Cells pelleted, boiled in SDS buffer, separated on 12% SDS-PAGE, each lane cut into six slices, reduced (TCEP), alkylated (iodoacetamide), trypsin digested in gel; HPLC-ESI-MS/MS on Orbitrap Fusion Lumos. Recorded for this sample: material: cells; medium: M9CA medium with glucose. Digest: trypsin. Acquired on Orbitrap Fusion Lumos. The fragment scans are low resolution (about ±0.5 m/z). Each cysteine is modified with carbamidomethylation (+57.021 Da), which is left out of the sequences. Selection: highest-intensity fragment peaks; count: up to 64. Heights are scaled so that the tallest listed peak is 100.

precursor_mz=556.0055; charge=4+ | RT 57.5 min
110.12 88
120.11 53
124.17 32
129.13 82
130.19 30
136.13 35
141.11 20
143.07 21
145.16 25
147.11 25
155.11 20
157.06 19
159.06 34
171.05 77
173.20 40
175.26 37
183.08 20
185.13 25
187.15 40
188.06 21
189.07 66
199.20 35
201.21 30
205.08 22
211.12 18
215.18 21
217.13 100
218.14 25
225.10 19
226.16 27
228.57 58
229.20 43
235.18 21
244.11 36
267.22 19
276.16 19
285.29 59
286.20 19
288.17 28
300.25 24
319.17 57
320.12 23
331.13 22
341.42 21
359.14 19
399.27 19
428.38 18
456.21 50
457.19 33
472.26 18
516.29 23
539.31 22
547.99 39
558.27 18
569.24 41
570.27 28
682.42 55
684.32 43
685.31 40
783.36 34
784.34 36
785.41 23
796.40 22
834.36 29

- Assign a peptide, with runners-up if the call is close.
  TDAGM(ox)FDVSHM(ox)TIVDLHGSR (prob. 0.99)

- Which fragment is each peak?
  y3 = 319.17, y4 = 456.21, y5 = 569.24, y5^2+ = 285.29, y6 = 684.32, y7 = 783.36, b2 = 217.13, b3 = 288.17, b10^2+ = 539.31, y1-H2O = 157.06, a2 = 189.07, immonium H = 110.12, immonium F = 120.11